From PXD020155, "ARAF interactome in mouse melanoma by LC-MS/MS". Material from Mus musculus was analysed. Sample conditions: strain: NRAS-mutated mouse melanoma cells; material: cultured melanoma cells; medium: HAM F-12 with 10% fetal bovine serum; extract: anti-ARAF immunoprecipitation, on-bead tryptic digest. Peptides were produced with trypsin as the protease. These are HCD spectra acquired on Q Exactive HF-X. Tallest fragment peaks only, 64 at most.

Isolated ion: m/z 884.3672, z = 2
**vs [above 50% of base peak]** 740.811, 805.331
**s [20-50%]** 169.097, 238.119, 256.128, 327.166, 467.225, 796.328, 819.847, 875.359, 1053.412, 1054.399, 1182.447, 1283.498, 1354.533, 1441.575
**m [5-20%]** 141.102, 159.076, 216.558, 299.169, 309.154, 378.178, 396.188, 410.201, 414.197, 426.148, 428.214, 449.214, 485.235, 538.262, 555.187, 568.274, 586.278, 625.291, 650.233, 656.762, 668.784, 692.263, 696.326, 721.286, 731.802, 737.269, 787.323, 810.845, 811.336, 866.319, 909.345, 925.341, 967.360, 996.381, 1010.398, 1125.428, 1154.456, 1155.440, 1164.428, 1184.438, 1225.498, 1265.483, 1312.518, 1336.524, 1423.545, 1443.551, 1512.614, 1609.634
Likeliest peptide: GTPASATGASTSSHC[Glutathione]K
Confidence: 0.90
Modified residues: glutathionylation on C15
Formula: C67H110N22O30S2
Monoisotopic mass: 1766.7200 Da
Intensity explained: 62%
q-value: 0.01
Order not shown by the fragments: G1-T2, S12-H14, C15-K16
Peak identities:
805.33	y14²⁺
1182.45	y9
1283.50	y10
256.13	b3
796.33	y14-H2O²⁺
1054.40	y7
169.10	PA internal
327.17	b4
1441.58	y12
238.12	b3-H2O
467.23	b6-H2O
1354.53	y11
875.36	p-H2O²⁺
309.15	b4-H2O
141.10	PA-CO internal
396.19	b5-H2O
1125.43	y8
568.27	b7-H2O
485.24	b6
1512.61	y13
866.32	y5
428.21	PASAT internal
967.36	y6
299.17	a4
414.20	b5
1336.52	y11-H2O
721.29	y12²⁺
1265.48	y10-H2O
625.29	b8-H2O
696.33	b9-H2O
1164.43	y9-H2O
159.08	b2
586.28	b7
555.19	y2
1423.55	y12-H2O